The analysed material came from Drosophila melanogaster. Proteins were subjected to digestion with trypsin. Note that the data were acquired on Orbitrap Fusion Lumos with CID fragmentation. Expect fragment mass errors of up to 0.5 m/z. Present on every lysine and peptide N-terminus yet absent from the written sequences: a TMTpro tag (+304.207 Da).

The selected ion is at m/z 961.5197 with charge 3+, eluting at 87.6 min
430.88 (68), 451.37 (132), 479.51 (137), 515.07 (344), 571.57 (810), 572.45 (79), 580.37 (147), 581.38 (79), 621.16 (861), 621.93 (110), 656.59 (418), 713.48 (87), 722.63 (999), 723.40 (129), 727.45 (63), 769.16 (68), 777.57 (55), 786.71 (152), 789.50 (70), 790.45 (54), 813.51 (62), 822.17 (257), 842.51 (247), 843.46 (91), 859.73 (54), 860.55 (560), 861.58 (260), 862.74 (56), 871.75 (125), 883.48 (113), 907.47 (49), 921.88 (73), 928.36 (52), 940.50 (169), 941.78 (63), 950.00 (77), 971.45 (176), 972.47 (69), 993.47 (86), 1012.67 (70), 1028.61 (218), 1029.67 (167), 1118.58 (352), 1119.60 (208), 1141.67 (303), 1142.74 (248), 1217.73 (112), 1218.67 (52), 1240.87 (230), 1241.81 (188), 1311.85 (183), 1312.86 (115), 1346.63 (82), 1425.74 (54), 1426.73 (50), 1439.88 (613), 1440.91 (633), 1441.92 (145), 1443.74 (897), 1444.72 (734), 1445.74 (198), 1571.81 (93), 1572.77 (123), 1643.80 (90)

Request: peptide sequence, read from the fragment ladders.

Since the precursor at m/z 961.5197 has charge 3+, its neutral mass is 2881.537 Da.

Start at 19.018 (water plus a proton) and follow the y series from the C-terminus:
y1 451.37: +432.35 = K(+304.21)
y2 580.37: +129.00 = E
y3 727.45: +147.08 = a mass that would fit F, or M(+15.99)
y4 842.51: +115.06 = D
y5 971.45: +128.94 = E
y6 1118.58: +147.13 = F
y7 1217.73: +99.15 = V
y8 1346.63: +128.90 = E
y9 1443.74: +97.11 = P
y10 1571.81: +128.07 = Q
Gap from the last y ion to MH+: 1310.73 = an unassigned stretch

The b-ion series, read from the N-terminus, with a start of 1.007 (one proton):
b 789.50: +788.49 = an unassigned stretch
b 860.55: +71.05 = A
b 1028.61: +168.06 = possibly A + P
b 1141.67: +113.06 = L/I
b 1240.87: +99.20 = V
b 1311.85: +70.98 = A
b 1439.88: +128.03 = Q

These singly charged ions give only part of the sequence: <gap 788.49>A<gap 168.06>LVAQPEVFED<gap 147.08>EK. L stands for leucine or isoleucine, which have the same mass.

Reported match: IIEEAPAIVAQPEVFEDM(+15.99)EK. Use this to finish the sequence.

788.49: (+304.21)-IIEE, 788.460 by calculation
168.06: PA, 168.090 by calculation
147.08: M(+15.99), 147.035 by calculation
Peptide mass: 2881.528 Da (calculated).

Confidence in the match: confident, 99%
Annotated peaks: 451.37 [y1], 580.37 [y2], 727.45 [y3], 842.51 [y4], 971.45 [y5], 1118.58 [y6], 1217.73 [y7], 1346.63 [y8], 1443.74 [y9], 722.63 [y9(2+)], 1571.81 [y10], 786.71 [y10(2+)], 822.17 [y11(2+)], 871.75 [y12(2+)], 928.36 [y13(2+)], 789.50 [b4], 860.55 [b5], 430.88 [b5(2+)], 479.51 [b6(2+)], 1028.61 [b7], 515.07 [b7(2+)], 1141.67 [b8], 571.57 [b8(2+)], 1240.87 [b9], 621.16 [b9(2+)], 1311.85 [b10], 656.59 [b10(2+)], 1439.88 [b11], 769.16 [b12(2+)], 883.48 [b14(2+)], 1425.74 [y9-H2O], 777.57 [y10-H2O(2+)], 843.46 [y4+i], 861.58 [b5+i], 972.47 [y5+i], 1029.67 [b7+i], 1119.60 [y6+i], 1142.74 [b8+i], 1218.67 [y7+i], 1241.81 [b9+i], 1312.86 [b10+i], 1440.91 [b11+i], 1444.72 [y9+i]